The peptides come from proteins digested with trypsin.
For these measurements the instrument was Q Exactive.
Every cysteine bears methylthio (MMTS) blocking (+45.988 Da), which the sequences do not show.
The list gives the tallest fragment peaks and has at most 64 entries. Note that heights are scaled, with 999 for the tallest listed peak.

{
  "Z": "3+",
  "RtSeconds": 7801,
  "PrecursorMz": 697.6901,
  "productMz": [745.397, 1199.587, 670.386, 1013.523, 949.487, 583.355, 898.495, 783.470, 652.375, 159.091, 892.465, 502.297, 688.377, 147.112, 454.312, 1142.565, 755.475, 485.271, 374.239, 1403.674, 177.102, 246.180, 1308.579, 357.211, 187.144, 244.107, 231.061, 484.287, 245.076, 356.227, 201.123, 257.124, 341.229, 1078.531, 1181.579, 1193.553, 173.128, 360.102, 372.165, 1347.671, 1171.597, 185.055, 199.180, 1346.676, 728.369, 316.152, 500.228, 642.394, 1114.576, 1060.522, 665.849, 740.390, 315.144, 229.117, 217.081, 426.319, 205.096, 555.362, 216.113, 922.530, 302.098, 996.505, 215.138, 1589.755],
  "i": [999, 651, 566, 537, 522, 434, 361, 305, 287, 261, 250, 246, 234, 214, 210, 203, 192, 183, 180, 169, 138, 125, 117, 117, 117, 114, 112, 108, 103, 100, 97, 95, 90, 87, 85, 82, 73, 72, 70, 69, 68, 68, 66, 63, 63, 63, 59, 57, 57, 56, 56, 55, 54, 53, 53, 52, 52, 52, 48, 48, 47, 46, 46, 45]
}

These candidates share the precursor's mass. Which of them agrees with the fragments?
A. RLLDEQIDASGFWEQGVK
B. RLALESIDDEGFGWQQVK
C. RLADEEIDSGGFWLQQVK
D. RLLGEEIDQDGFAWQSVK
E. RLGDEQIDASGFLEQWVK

RLALESIDDEGFGWQQVK, candidate B.

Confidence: 0.99
Fragment ions: {"147.112": "y1+", "246.180": "y2+", "374.239": "y3+", "502.297": "y4+", "688.377": "y5+", "745.397": "y6+", "892.465": "y7+", "949.487": "y8+", "1078.531": "y9+", "1193.553": "y10+", "1308.579": "y11+", "341.229": "b3+", "454.312": "b4+", "583.355": "b5+", "670.386": "b6+", "783.470": "b7+", "898.495": "b8+", "1013.523": "b9+", "1142.565": "b10+", "1199.587": "b11+", "1403.674": "b13+", "1589.755": "b14+", "356.227": "y3-H2O+", "357.211": "y3-NH3+", "484.287": "y4-H2O+", "485.271": "y4-NH3+", "728.369": "y6-NH3+", "1060.522": "y9-H2O+", "652.375": "b6-H2O+", "996.505": "b9-NH3+", "1181.579": "b11-H2O+", "426.319": "a4+", "555.362": "a5+", "642.394": "a6+", "755.475": "a7+", "1114.576": "a10+", "1171.597": "a11+", "173.128": "internal SI-CO", "177.102": "internal GF-CO", "201.123": "internal SI", "205.096": "internal GF", "216.113": "internal GW-CO", "217.081": "internal ES", "229.117": "internal ID", "231.061": "internal DD", "244.107": "internal GW", "245.076": "internal DE", "257.124": "internal QQ", "302.098": "internal DEG", "315.144": "internal WQ", "316.152": "internal SID", "360.102": "internal DDE", "372.165": "internal GWQ", "500.228": "internal GWQQ", "159.091": "Imm-W"}